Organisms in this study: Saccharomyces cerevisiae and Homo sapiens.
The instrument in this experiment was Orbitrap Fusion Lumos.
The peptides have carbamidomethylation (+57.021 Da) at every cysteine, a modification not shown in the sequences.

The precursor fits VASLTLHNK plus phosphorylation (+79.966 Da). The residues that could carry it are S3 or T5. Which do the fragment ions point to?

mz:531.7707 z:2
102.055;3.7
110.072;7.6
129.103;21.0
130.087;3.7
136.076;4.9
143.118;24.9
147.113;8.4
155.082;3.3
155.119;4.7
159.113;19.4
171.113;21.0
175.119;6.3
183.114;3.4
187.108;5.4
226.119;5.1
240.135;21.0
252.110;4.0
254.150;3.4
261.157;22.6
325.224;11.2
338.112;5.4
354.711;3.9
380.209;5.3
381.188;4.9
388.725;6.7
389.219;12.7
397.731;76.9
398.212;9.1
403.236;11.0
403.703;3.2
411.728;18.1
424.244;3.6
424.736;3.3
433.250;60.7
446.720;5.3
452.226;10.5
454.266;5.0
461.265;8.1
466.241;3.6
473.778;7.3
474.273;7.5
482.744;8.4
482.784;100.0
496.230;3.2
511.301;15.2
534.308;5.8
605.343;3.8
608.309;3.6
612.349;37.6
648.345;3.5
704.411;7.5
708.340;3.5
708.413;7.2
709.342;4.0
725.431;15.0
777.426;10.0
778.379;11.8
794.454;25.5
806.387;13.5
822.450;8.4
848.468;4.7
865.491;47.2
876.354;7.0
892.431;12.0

The observation of b3 at 338.112, y5 at 612.349 and y6 at 725.431 is consistent with S3 and inconsistent with T5. The site is S3, that is, VAS(ph)LTLHNK.

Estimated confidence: very high, 99%
Labelled peaks: 110.07 -> imm. H | 129.10 -> y1-18 | 130.09 -> y1-17 | 143.12 -> a2 | 147.11 -> y1 | 171.11 -> b2 | 240.14 -> b3-98 | 252.11 -> int(HN) | 261.16 -> y2 | 338.11 -> b3 | 354.71 -> y6-17(2+) | 380.21 -> y3-18 | 381.19 -> y3-17 | 397.73 -> y7-98(2+) | 398.21 -> y3 | 433.25 -> y8-98(2+) | 446.72 -> y7(2+) | 454.27 -> b5-98 | 466.24 -> int(TLHN) | 482.78 -> p-98(2+) | 511.30 -> y4 | 612.35 -> y5 | 704.41 -> b7-98 | 725.43 -> y6 | 794.45 -> y7-98 | 865.49 -> y8-98 | 892.43 -> y7